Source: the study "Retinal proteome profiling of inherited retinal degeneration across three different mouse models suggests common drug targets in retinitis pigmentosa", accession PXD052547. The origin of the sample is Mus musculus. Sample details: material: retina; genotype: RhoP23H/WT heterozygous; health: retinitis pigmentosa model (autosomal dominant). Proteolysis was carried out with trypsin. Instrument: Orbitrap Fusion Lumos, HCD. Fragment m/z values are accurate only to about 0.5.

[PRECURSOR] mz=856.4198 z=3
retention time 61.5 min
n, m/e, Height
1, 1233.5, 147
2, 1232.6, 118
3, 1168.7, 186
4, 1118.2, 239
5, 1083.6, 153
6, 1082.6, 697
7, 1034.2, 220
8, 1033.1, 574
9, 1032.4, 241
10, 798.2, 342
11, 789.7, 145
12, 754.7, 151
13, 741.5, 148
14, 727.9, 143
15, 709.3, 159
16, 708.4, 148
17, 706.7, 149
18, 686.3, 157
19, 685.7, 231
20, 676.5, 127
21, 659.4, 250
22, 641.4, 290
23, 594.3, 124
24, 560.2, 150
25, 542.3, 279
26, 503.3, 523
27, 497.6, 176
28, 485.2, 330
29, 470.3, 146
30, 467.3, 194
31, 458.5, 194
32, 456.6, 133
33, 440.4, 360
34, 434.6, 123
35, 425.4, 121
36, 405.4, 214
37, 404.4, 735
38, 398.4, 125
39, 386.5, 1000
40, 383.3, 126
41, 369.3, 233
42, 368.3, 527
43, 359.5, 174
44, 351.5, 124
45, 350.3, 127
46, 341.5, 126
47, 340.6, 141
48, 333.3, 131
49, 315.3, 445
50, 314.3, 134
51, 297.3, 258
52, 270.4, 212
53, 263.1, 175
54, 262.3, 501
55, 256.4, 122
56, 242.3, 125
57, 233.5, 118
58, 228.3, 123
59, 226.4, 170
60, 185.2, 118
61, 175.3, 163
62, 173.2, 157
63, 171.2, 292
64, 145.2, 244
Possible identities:
#1 SGSTAVGVLISPQHTYFIN(deam)C(cam)GDSR 40%
#2 SGSTAVGVLISPQ(deam)HTYFINC(cam)GDSR 30%
#3 SGSTAVGVLISPQHTYFINC(cam)GDSR via the M+1 peak 5%
Observed mass: 2566.238 Da
Explained peaks for the leading candidate: b(2) = 145.2, y(1) = 175.3, y(2) = 262.3, b(4)-H2O = 315.3, b(4) = 333.3, b(5) = 404.4, b(5) isotope = 405.4, y(8)²⁺ or b(6)-H2O = 485.2, b(6) = 503.3, b(7)-H2O = 542.3, b(7) = 560.2, y(5) = 594.3, b(8)-H2O = 641.4, b(8) = 659.4, y(6) = 709.3, y(13)²⁺ = 798.2, y(18)²⁺ = 1033.1, y(19)²⁺ = 1082.6, y(20)²⁺ = 1118.2, y(21)²⁺ = 1168.7, y(10) = 1233.5